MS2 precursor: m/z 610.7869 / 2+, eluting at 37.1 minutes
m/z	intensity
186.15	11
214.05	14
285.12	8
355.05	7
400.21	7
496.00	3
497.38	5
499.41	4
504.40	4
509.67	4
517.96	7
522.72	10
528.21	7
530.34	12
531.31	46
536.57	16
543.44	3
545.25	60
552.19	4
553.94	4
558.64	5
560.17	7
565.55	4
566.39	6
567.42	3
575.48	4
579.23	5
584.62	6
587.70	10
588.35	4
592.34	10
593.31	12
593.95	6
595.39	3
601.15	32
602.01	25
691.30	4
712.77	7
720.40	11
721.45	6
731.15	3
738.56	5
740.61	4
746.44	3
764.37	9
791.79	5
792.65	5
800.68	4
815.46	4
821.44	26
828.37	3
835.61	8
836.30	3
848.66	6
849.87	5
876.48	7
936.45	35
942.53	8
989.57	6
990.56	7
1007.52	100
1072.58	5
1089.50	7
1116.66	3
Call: NVADGYAHNFL (confident, 99%)
Elemental formula: C55H77N15O17
Calculated mass: 1219.5622 Da
Precursor mass error: -2.4 ppm
Intensity explained: 47%
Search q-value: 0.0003
Protein: Large ribosomal subunit protein bL9 (rplI, P37437)
Position in protein: 20-30
Measured neutral mass: 1219.559 Da
Matched peaks: 530.34 y4 | 764.37 y6 | 821.44 y7 | 936.45 y8 | 1007.52 y9 | 504.40 y9(2+) | 553.94 y10(2+) | 214.05 b2 | 285.12 b3 | 400.21 b4 | 691.30 b7 | 828.37 b8 | 942.53 b9 | 545.25 b10(2+) | 186.15 a2 | 592.34 a6

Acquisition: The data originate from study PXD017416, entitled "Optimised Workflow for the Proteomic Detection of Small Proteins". The sample was taken from Bacillus subtilis subsp. subtilis str. 168. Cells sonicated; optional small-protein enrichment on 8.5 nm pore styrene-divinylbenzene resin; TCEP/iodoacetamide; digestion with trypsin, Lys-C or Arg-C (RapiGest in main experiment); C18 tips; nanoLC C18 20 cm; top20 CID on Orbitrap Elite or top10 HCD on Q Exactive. The sample: strain: 168 trp+; material: cells (intracellular proteins); extract: Arg-C digest; method: LTQ Orbitrap Elite, CID. Peptides were produced with trypsin as the protease. These are CID spectra. MS2 resolution: low (0.5 m/z tolerance).